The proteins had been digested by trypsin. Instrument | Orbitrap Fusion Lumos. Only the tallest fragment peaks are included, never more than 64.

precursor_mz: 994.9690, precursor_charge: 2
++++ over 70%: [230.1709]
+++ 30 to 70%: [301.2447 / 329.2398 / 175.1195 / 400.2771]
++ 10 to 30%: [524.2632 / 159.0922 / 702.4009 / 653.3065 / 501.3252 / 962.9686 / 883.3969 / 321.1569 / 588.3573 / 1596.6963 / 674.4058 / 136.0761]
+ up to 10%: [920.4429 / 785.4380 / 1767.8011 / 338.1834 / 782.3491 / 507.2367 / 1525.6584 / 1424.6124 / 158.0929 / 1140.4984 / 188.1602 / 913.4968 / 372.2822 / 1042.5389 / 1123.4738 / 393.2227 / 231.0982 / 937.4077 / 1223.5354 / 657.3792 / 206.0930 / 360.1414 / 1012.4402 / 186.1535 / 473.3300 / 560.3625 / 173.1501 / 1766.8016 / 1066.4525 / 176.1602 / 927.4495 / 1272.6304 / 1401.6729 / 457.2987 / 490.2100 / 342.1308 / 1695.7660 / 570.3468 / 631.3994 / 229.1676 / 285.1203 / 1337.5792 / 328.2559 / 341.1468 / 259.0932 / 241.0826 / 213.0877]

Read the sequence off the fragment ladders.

The precursor, m/z 994.9690 with charge state 2+, has neutral mass 1987.923 Da.

From a start of water plus a proton (19.018), the y ions read from the C-terminal end:
y1 175.1195: +156.1017 = R
y2 338.1834: +163.0639 = Y
y3 524.2632: +186.0798 = W
y4 653.3065: +129.0433 = E
y5 782.3491: +129.0426 = E
y6 883.3969: +101.0478 = T
y7 1012.4402: +129.0433 = E
y8 1140.4984: +128.0582 = Q
Last y ion to whole peptide (MH+): 848.43 = an unread stretch

b ions, from the N-terminus, starting at a proton (1.007):
b1 329.2398: +328.2325 = V with the terminal +229.16
b2 400.2771: +71.0373 = A
b3 501.3252: +101.0481 = T
b4 588.3573: +87.0321 = S
b5 702.4009: +114.0436 = N

From b 702.4009, y 1140.4984 and the neutral mass: 147.04 = M(+15.99)

The spectrum is assigned to (tmt)-VATSNM(ox)QETEEWYR, calculated mass 1987.915 Da.

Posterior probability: 0.99
What each peak is: 136.0761 = Imm-Y; 158.0929 = y1-NH3; 159.0922 = Imm-W; 175.1195 = y1; 213.0877 = internal ET-H2O; 230.1709 = tag ion; 231.0982 = internal ET; 241.0826 = internal EE-H2O; 259.0932 = internal EE; 301.2447 = a1; 321.1569 = y2-NH3; 329.2398 = b1; 338.1834 = y2; 342.1308 = internal ETE-H2O; 360.1414 = internal ETE; 372.2822 = a2; 400.2771 = b2; 473.3300 = a3; 501.3252 = b3; 507.2367 = y3-NH3; 524.2632 = y3; 560.3625 = a4; 570.3468 = b4-H2O; 588.3573 = b4; 653.3065 = y4; 674.4058 = a5; 702.4009 = b5; 782.3491 = y5; 785.4380 = b6-CH4SO; 883.3969 = y6; 913.4968 = b7-CH4SO; 962.9686 = parent-CH4SO++; 1012.4402 = y7; 1042.5389 = b8-CH4SO; 1123.4738 = y8-NH3; 1140.4984 = y8; 1223.5354 = y9-CH4SO; 1272.6304 = b10-CH4SO; 1337.5792 = y10-CH4SO; 1401.6729 = b11-CH4SO; 1424.6124 = y11-CH4SO; 1525.6584 = y12-CH4SO; 1596.6963 = y13-CH4SO